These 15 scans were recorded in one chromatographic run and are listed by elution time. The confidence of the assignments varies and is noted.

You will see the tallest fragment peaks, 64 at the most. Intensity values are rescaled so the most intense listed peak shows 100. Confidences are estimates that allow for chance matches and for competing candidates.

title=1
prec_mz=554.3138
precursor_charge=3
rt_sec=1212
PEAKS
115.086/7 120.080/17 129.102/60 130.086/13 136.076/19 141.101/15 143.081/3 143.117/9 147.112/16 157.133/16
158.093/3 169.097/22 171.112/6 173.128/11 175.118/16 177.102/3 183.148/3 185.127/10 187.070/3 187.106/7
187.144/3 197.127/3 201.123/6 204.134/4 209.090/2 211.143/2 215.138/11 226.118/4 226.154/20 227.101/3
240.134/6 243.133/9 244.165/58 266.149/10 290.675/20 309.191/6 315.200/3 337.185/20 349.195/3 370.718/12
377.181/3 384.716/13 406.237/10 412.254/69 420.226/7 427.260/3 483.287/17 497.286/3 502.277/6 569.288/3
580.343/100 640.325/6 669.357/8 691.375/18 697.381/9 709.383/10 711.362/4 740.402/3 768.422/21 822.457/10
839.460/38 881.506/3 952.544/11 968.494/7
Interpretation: no peptide assigned

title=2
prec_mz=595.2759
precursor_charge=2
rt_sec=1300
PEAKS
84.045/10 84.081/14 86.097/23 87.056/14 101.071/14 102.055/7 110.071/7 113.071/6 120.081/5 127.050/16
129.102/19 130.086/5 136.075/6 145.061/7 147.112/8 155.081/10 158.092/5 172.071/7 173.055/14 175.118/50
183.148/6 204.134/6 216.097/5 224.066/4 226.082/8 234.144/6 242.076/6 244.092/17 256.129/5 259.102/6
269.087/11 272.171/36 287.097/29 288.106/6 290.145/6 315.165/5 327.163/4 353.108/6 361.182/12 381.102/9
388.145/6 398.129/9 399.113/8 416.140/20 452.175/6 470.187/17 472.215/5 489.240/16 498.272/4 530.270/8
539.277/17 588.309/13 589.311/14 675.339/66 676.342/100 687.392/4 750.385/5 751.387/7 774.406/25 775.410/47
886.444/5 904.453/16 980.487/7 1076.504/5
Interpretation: N[+0.9840]GNEVSVQADR
Certainty: 95%
Calculated monoisotopic mass: 1188.5371 Da; Intensity explained: 41%
Peak annotations: 84.045 [Imm-E-H2O], 87.056 [Imm-N], 101.071 [Imm-Q], 102.055 [Imm-E], 145.061 [a2+], 158.092 [y1-NH3+], 173.055 [b2+], 175.118 [y1+], 259.102 [a3+], 269.087 [b3-H2O+], 287.097 [b3+], 290.145 [y2+], 315.165 [internal-SVQ], 361.182 [y3+], 388.145 [a4+], 398.129 [b4-H2O+], 399.113 [b4-NH3+], 416.140 [b4+], 472.215 [y4-NH3+], 489.240 [y4+], 588.309 [y5+], 675.339 [y6+], 774.406 [y7+]

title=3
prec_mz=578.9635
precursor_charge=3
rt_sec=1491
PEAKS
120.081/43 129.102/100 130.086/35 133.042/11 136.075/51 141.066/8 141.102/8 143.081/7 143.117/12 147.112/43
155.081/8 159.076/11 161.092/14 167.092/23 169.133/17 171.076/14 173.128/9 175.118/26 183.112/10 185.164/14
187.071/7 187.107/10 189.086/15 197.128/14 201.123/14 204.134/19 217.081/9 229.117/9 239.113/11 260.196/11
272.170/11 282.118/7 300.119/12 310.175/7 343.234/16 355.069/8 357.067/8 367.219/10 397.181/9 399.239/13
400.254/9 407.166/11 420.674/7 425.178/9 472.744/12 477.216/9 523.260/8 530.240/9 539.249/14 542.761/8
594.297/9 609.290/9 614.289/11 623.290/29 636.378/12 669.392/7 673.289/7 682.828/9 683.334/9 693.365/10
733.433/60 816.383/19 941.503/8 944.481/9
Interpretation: H[+57.0215]TNIAVHC[+57.0215]SPAFPVK
Certainty: 20%
Other candidates: [+57.0215]-HTNIAVHC[+57.0215]SPAFPVK, probability 15%
Peak annotations (first sequence): 120.081 [Imm-F], 129.102 [y1-H2O+], 130.086 [y1-NH3+], 133.042 [Imm-C(cam)], 147.112 [y1+], 167.092 [a1+], 343.234 [y3+], 523.260 [b4+], 530.240 [b9-H2O++], 539.249 [b9++], 594.297 [b5+], 614.289 [b11-H2O++], 623.290 [b11++], 693.365 [b6+]

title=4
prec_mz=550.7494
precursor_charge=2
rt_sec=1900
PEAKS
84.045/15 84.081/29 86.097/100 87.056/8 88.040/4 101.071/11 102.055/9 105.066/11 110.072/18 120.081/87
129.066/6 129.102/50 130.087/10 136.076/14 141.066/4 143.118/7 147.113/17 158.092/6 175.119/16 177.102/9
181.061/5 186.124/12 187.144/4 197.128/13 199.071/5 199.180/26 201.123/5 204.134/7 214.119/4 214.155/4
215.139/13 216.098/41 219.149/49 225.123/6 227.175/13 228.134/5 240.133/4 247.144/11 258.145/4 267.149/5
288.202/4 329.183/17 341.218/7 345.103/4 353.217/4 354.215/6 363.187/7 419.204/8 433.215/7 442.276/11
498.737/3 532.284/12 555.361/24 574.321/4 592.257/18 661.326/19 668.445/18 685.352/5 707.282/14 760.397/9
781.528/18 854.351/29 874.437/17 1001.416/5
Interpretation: VFFDGD[+57.0215]SEK
Certainty: 70%
Peak annotations: 84.045 [Imm-E-H2O], 84.081 [Imm-K-NH3], 88.040 [Imm-D], 102.055 [Imm-E], 120.081 [Imm-F], 129.102 [y1-H2O+], 130.087 [y1-NH3+], 147.113 [y1+], 219.149 [a2+], 247.144 [b2+], 258.145 [y2-H2O+], 345.103 [internal-DGD[+57.0215]], 363.187 [y3+], 592.257 [y5+], 707.282 [y6+], 854.351 [y7+], 1001.416 [y8+]

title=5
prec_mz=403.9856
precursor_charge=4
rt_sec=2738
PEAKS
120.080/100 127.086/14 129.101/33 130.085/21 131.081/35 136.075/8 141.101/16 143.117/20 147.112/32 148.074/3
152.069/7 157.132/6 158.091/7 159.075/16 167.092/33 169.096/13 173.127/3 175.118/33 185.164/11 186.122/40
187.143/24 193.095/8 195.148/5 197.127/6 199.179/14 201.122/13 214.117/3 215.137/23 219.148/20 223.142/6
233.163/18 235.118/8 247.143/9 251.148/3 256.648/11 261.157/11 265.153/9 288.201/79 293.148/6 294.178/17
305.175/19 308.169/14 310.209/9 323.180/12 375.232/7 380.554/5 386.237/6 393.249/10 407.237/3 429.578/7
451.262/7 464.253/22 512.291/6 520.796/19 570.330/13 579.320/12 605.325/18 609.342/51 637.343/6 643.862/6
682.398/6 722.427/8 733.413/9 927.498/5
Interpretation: NVLFVIH[+57.0215]KPDVFK
Certainty: 75%
Peak annotations: 120.080 [Imm-F], 129.101 [y1-H2O+], 130.085 [y1-NH3+], 147.112 [y1+], 186.122 [a2+], 197.127 [y3++], 214.117 [b2+], 294.178 [y2+], 380.554 [y9+++], 393.249 [y3+], 407.237 [internal-VIH[+57.0215]], 429.578 [y10+++], 464.253 [y7++], 520.796 [y8++], 570.330 [y9++], 605.325 [y5+], 643.862 [y10++], 733.413 [y6+], 927.498 [y7+]

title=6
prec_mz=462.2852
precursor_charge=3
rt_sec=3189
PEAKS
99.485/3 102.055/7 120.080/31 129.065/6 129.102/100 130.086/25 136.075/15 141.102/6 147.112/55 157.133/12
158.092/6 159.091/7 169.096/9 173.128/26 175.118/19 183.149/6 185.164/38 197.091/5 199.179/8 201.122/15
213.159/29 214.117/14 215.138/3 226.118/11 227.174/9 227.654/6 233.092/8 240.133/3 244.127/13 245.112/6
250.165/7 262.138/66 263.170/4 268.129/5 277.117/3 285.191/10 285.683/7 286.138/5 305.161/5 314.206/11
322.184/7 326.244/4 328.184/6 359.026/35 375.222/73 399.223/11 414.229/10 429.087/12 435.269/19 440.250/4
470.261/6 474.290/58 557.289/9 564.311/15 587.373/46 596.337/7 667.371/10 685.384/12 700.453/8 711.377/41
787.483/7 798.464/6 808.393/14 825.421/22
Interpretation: [+57.0215]-VKEIASLLVLDK
Certainty: 65%
Other candidates: VK[+57.0215]EIASLLVLDK, probability 10%
Peak annotations (first sequence): 102.055 [Imm-E], 129.102 [a1+], 130.086 [y1-NH3+], 147.112 [y1+], 173.128 [internal-SL-CO], 185.164 [internal-LV-CO], 199.179 [internal-LL-CO], 201.122 [internal-SL], 213.159 [internal-LV], 227.174 [internal-LL], 244.127 [y2-H2O+], 245.112 [y2-NH3+], 262.138 [y2+], 285.191 [b2+], 314.206 [internal-SLL], 326.244 [internal-LLV], 328.184 [internal-VLD], 375.222 [y3+], 414.229 [b3+], 474.290 [y4+], 587.373 [y5+], 667.371 [b6-H2O+], 685.384 [b6+], 700.453 [y6+], 787.483 [y7+], 798.464 [b7+]

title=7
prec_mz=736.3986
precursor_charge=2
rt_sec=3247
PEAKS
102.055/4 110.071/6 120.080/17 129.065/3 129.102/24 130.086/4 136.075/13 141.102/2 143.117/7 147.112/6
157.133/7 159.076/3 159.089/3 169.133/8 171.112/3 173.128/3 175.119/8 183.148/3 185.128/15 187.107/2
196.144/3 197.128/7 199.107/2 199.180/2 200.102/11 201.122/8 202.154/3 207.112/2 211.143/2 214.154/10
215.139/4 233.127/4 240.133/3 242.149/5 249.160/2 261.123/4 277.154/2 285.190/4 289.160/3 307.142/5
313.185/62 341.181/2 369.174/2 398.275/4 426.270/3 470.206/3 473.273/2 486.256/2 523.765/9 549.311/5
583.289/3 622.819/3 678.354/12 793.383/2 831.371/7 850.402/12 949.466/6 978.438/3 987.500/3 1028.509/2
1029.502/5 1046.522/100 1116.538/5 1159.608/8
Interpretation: unassigned

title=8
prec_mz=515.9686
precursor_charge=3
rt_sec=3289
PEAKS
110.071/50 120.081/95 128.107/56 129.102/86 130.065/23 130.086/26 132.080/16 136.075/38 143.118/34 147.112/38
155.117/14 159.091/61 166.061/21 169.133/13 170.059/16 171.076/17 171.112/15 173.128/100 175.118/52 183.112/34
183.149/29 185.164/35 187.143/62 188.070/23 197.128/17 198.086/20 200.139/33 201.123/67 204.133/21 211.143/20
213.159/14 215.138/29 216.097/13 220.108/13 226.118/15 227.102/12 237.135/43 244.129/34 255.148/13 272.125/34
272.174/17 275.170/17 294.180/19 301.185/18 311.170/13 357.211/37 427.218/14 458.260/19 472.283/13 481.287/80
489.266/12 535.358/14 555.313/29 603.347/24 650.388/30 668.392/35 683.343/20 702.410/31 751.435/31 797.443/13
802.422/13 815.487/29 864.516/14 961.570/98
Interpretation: VTLN[+0.9840]GVPLTDKIFK
Certainty: 95%
Calculated monoisotopic mass: 1544.8814 Da; Intensity explained: 47%
Peak annotations: 120.081 [Imm-F], 129.102 [y1-H2O+], 130.086 [y1-NH3+], 147.112 [y1+], 173.128 [a2+], 183.112 [b2-H2O+], 201.123 [b2+], 204.133 [y3++], 272.125 [internal-N[+0.9840]GV], 294.180 [y2+], 357.211 [internal-DKI], 427.218 [internal-PLTD], 458.260 [internal-LTDK], 472.283 [y8-H2O++], 481.287 [y8++], 535.358 [y4+], 555.313 [internal-PLTDK], 650.388 [y5+], 668.392 [internal-PLTDKI], 751.435 [y6+], 864.516 [y7+], 961.570 [y8+]

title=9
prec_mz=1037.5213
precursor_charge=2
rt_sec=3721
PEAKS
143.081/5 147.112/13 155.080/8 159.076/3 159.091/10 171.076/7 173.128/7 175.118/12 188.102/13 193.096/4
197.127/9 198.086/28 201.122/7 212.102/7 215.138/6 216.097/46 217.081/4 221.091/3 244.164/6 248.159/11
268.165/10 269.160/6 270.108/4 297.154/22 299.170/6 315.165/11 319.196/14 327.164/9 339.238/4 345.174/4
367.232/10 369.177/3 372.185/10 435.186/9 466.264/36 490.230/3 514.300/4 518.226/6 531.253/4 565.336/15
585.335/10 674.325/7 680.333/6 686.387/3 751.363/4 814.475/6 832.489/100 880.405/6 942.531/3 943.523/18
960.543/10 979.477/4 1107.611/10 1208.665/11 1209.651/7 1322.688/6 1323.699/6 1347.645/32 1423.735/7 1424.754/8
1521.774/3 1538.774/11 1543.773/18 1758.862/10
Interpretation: NTVGYDTNTFQPGLVFATK with an M+1 precursor
Certainty: 90%
Calculated monoisotopic mass: 2072.0215 Da; Intensity explained: 69%
Peak annotations: 147.112 [y1+], 155.080 [internal-PG], 173.128 [internal-TV-CO], 188.102 [a2+], 193.096 [internal-GY-CO], 198.086 [b2-H2O+], 201.122 [internal-TV], 216.097 [b2+], 217.081 [internal-DT], 221.091 [internal-GY], 248.159 [y2+], 268.165 [internal-PGL], 297.154 [b3-H2O+], 315.165 [b3+], 319.196 [y3+], 367.232 [internal-PGLV], 372.185 [b4+], 435.186 [internal-VGYD], 466.264 [y4+], 514.300 [internal-PGLVF], 518.226 [b5-NH3+], 565.336 [y5+], 585.335 [internal-PGLVFA], 814.475 [y8-H2O+], 832.489 [y8+], 942.531 [y9-H2O+], 943.523 [y9-NH3+], 960.543 [y9+], 1107.611 [y10+], 1208.665 [y11+], 1423.735 [y13+], 1538.774 [y14+], 1758.862 [y16+]

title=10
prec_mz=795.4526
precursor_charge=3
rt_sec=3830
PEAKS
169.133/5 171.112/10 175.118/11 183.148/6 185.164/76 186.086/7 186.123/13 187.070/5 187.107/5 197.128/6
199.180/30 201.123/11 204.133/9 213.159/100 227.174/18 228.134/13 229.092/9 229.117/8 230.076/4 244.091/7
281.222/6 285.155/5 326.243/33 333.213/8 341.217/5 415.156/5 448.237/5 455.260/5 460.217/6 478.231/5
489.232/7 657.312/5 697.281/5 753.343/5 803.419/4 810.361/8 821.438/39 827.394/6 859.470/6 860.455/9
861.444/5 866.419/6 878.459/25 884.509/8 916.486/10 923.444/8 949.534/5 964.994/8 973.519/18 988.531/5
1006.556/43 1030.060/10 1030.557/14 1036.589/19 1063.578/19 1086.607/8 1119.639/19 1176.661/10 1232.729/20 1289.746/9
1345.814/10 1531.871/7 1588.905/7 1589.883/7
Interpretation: VLLLNNEGE[+57.0215]ILIGKPYLDSVK
Certainty: 35%
Other candidates: VLLLNNE[+57.0215]GEILIGKPYLDSVK, probability 35%
Peak annotations (first sequence): 171.112 [internal-IG], 185.164 [a2+], 186.123 [internal-GK], 187.070 [internal-EG], 187.107 [internal-SV], 199.180 [internal-LL-CO], 201.123 [internal-LD-CO], 213.159 [b2+], 227.174 [internal-LL], 228.134 [internal-LN], 229.092 [internal-NN], 229.117 [internal-LD], 244.091 [internal-NE], 326.243 [b3+], 333.213 [y3+], 341.217 [internal-LLN], 415.156 [internal-NNEG], 448.237 [y4+], 455.260 [internal-LLNN], 489.232 [internal-PYLD], 803.419 [y7-H2O+], 821.438 [y7+], 859.470 [y15++], 916.486 [y16++], 949.534 [y8+], 964.994 [y17-NH3++], 973.519 [y17++], 988.531 [y9-H2O+], 1006.556 [y9+], 1030.060 [y18++], 1030.557 [y18++ M+1], 1086.607 [y19++], 1119.639 [y10+], 1232.729 [y11+], 1345.814 [y12+], 1531.871 [y13+], 1588.905 [y14+]

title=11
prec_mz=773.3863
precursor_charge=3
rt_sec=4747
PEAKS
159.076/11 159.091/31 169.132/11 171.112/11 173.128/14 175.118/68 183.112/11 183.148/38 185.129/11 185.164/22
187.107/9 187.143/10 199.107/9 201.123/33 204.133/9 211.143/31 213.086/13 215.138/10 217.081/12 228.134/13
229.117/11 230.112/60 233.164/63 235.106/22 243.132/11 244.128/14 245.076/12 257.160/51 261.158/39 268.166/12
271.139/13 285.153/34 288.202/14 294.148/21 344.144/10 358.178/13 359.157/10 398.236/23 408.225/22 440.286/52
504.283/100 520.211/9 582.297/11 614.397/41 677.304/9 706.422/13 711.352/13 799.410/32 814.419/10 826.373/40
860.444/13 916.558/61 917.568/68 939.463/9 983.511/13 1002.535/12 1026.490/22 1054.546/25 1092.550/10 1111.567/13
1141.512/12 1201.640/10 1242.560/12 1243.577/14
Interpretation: DKDVEVIYLTDSIDEYMLR with an M+1 precursor
Certainty: 90%
Calculated monoisotopic mass: 2316.1195 Da; Intensity explained: 18%
Peak annotations: 175.118 [y1+], 244.128 [b2+], 288.202 [y2+], 359.157 [b3+], 582.297 [y4+], 711.352 [y5+], 799.410 [b7+], 826.373 [y6+], 939.463 [y7+], 1026.490 [y8+], 1092.550 [y18-H2O++], 1141.512 [y9+], 1242.560 [y10+]

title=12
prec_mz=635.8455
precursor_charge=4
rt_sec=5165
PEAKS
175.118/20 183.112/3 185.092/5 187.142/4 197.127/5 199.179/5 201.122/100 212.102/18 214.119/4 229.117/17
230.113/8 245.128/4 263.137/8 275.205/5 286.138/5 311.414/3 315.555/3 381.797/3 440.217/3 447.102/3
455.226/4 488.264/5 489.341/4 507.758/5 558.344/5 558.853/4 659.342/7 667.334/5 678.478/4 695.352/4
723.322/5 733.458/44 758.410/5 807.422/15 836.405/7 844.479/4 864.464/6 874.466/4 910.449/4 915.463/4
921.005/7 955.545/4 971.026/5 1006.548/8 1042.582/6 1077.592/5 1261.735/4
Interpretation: none found

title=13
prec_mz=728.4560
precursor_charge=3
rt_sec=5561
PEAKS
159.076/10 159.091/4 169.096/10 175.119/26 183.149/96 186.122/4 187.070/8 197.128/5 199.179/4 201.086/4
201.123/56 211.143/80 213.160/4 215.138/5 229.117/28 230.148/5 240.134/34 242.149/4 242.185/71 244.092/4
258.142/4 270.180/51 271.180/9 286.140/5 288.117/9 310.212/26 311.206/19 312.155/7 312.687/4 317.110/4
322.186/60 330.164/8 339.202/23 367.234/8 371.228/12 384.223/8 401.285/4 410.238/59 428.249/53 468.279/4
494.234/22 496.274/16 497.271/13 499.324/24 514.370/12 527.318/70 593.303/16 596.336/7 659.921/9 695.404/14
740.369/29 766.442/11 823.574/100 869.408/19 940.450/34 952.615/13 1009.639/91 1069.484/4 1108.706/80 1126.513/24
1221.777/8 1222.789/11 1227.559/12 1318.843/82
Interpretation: [+57.0215]-IVTGVPAAVPIVGEPLVLILR
Certainty: 75%
Peak annotations: 159.076 [internal-TG], 169.096 [internal-PA], 175.119 [y1+], 183.149 [internal-PI-CO], 187.070 [internal-GE], 197.128 [internal-VP], 201.123 [internal-VT], 211.143 [internal-PI], 213.160 [internal-IV], 240.134 [internal-PAA], 242.149 [internal-AAV], 242.185 [a2+], 258.142 [internal-VTG], 270.180 [b2+], 286.140 [internal-VGE], 310.212 [internal-VPI], 339.202 [internal-VPAA], 367.234 [internal-PIVG], 371.228 [b3+], 401.285 [y3+], 410.238 [b4-H2O+], 428.249 [b4+], 496.274 [internal-PIVGE], 499.324 [a5+], 514.370 [y4+], 527.318 [b5+], 659.921 [y12++], 695.404 [b7+], 766.442 [b8+], 823.574 [y7+], 952.615 [y8+], 1009.639 [y9+], 1108.706 [y10+], 1318.843 [y12+]

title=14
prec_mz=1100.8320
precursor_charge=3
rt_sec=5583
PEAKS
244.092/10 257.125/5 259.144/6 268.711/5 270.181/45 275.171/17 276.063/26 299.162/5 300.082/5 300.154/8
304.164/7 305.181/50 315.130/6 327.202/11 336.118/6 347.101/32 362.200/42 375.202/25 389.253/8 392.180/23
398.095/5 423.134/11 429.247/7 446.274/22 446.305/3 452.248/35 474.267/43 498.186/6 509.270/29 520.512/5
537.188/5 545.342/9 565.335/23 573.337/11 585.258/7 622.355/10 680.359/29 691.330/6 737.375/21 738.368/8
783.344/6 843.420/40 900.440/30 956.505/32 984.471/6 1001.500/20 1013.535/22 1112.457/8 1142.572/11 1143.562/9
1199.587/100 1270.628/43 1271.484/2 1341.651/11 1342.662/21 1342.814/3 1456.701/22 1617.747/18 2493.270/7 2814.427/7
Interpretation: VAVFGVGDQQSYGDNFC[+57.0215]DAAGE[+57.0215]LYDLFSAK
Certainty: 65%
Other candidates: VAVFGVGDQQSYGDNFC[+57.0215]DAAGELYD[+57.0215]LFSAK, probability 5%
Peak annotations (first sequence): 244.092 [internal-DQ], 257.125 [internal-QQ], 270.181 [b3+], 276.063 [internal-C[+57.0215]D], 300.154 [internal-E[+57.0215]L], 304.164 [internal-VFG], 305.181 [y3+], 315.130 [internal-AGE[+57.0215]], 336.118 [internal-YGD], 347.101 [internal-C[+57.0215]DA], 375.202 [internal-AVFG], 392.180 [internal-LYD], 423.134 [internal-FC[+57.0215]D], 446.274 [a5+], 452.248 [y4+], 474.267 [b5+], 545.342 [a6+], 565.335 [y5+], 573.337 [b6+], 680.359 [y6+], 843.420 [y7+], 956.505 [y8+], 984.471 [b10-NH3+], 1001.500 [b10+], 1142.572 [y9+], 1199.587 [y10+], 1270.628 [y11+], 1341.651 [y12+], 1456.701 [y13+]

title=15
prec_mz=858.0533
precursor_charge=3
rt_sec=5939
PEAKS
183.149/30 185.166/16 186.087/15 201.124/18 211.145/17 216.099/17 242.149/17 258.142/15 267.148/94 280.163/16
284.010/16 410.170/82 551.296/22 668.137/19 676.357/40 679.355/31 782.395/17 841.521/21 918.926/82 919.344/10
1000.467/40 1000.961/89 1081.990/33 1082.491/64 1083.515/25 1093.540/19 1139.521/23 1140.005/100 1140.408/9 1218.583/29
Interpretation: FFDYYGTLTYADEWVQSAFAR with a sodium ion in place of a proton (+21.982 Da); the site is not settled
Certainty: 40%
Peak annotations: 216.099 [internal-QS], 267.148 [a2+], 410.170 [b3+], 551.296 [y5+], 679.355 [y6+], 918.926 [y16++], 1000.467 [y17++], 1000.961 [y17++ M+1], 1081.990 [y18++], 1082.491 [y18++ M+1], 1093.540 [y9+], 1139.521 [y19++]

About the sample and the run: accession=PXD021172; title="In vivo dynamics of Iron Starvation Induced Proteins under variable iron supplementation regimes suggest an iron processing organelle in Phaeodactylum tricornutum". Sample: Phaeodactylum tricornutum. Sample details: material: cells. The enzyme used for digestion was trypsin. Data were collected on Q Exactive Plus.